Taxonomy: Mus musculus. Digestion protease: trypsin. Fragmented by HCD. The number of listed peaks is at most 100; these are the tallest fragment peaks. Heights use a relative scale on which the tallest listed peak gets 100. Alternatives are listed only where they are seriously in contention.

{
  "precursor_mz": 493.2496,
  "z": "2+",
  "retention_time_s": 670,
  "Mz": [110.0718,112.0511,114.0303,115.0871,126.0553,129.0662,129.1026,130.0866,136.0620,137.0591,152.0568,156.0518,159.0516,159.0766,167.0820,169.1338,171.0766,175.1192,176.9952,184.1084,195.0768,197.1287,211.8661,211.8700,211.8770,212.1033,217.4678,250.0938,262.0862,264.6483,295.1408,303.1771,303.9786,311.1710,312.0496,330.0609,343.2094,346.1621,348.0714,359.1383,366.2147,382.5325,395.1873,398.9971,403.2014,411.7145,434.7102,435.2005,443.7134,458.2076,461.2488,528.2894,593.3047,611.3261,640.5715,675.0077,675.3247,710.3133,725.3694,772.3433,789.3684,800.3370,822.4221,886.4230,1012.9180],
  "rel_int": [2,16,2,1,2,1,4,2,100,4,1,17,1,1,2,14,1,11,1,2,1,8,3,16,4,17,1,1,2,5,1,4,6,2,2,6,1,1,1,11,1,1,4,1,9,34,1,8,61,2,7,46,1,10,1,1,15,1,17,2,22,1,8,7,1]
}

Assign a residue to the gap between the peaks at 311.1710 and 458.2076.
The spacing comes out at 147.0366. That corresponds to methionine (M) with oxidation, residue mass 147.0354.

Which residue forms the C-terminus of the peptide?
Arginine, written R.

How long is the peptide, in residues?
Residue count: 8.

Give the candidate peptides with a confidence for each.
VPNM(ox)PQQR
ID confidence: secure, 99%

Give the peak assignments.
y1	175.1192
y2	303.1771
y4	528.2894
y4^2	264.6483
y5	675.3247
y6	789.3684
y6^2	395.1873
y7	886.4230
y7^2	443.7134
b2	197.1287
b3	311.1710
b4	458.2076
y5-CH4SO	611.3261
y6-CH4SO	725.3694
y6-NH3	772.3433
y7-CH4SO	822.4221
y7-CH4SO^2	411.7145
y7-NH3^2	435.2005
a2	169.1338
p-CH4SO^2	461.2488
int PNM(ox)	359.1383

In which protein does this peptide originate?
Ataxin-2 (Atxn2, O70305), residues 973 to 980.

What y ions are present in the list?
y1, y2, y4, y5, y6 and y7.

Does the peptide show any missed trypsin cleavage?
Missed cleavages: none.